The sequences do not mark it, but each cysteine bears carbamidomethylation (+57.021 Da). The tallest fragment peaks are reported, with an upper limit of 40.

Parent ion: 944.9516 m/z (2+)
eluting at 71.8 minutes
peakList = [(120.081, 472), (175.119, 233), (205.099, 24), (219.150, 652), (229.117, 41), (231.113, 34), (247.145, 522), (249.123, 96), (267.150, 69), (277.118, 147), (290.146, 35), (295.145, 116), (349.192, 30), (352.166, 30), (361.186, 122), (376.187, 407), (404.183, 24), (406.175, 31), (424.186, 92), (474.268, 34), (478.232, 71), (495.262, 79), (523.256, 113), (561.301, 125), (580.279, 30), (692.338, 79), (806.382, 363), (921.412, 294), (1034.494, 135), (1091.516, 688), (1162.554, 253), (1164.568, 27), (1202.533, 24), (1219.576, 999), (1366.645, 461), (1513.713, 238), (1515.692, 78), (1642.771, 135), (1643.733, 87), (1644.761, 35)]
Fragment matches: 120.081 imm. F, 175.119 y1, 205.099 internal-FG, 219.150 a2, 229.117 internal-VE, 247.145 b2, 249.123 internal-EF-CO, 267.150 internal-FF-CO, 277.118 internal-EF, 290.146 y2, 295.145 internal-FF, 352.166 internal-FFG, 361.186 y3, 376.187 b3, 406.175 internal-EFF-H2O, 424.186 internal-EFF, 474.268 y4, 495.262 a4, 523.256 b4, 561.301 y5, 692.338 y6, 806.382 y7, 921.412 y8, 1034.494 y9, 1091.516 y10, 1162.554 y11, 1219.576 y12, 1366.645 y13, 1513.713 y14
ID: FVEFFGAGLDNMSLADR
Probability: 99%
Alternative assignments: none
Modified residues: none
Calculated monoisotopic mass: 1887.8825 Da
Species: Brucella abortus
Measured neutral mass: 1887.889 Da

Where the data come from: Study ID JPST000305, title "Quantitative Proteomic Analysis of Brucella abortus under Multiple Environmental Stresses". Sample species: Brucella abortus. The sample: strain: 104-M; material: cells. The proteins underwent trypsin digestion. The mass spectrometer used for acquisition was Q Exactive.